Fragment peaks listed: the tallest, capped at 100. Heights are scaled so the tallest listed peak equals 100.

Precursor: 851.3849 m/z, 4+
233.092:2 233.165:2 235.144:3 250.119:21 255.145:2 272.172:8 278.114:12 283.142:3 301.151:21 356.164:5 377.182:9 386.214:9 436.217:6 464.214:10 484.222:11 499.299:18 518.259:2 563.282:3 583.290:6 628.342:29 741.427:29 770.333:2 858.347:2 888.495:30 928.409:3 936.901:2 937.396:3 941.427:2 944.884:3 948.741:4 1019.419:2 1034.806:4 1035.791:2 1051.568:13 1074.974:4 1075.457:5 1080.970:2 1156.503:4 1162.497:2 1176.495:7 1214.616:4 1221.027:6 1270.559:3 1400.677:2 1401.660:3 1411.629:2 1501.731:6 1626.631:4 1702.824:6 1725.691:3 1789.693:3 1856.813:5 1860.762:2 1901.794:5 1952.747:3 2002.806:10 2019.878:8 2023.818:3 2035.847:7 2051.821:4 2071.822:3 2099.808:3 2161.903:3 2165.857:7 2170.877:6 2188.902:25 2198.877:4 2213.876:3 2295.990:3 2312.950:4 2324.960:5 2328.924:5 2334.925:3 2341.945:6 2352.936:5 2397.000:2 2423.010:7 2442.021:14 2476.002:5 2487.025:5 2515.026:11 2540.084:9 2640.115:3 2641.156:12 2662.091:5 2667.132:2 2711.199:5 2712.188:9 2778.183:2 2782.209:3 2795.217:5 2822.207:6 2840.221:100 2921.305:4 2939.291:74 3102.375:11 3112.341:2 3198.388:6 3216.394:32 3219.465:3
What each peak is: y2 272.172, y3 386.214, y4 499.299, y5 628.342, y6 741.427, y7 888.495, y8 1051.568, y9 1214.616, y11 1400.677, y12 1501.731, y15²⁺ 936.901, y16 2035.847, y17²⁺ 1074.974, y18²⁺ 1156.503, y19²⁺ 1221.027, y20 2540.084, y20²⁺ 1270.559, y21 2641.156, y22 2712.188, y24 2840.221, y25 2939.291, y26 3102.375, y27 3216.394, b3 301.151, b4 464.214, b5 563.282, b17 1901.794, b20 2188.902, b22 2515.026, b23 2662.091, y2-NH3 255.145, y19-H2O 2423.010, y24-H2O 2822.207, y24-H2O²⁺ 1411.629, y25-H2O 2921.305, y27-H2O 3198.388, b3-H2O 283.142, b20-H2O 2170.877, b21-NH3 2334.925, a4 436.217, a22 2487.025, internal NY-CO 250.119, internal NY 278.114, internal VNY 377.182, y15²⁺ iso1 937.396
Putative IDs: {"SVNYVGAATVEYLYSMDTGEYYFLELNPR + a calcium ion in place of two protons (+37.947 Da) (site open)": "90%"}
Precursor neutral mass: 3401.510 Da

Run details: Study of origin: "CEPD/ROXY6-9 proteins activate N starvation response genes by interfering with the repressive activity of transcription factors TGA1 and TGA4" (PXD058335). Taxon: Arabidopsis thaliana. Sample conditions: strain: Col-0; material: root; treatment: biotin 150 µM, 1 h; extract: streptavidin pull-down of biotinylated proteins. Digestion enzyme: trypsin. Note that the instrument was Q Exactive HF. Peaks come from MaxQuant's processed lists, in which most multiply charged fragments are given as 1+.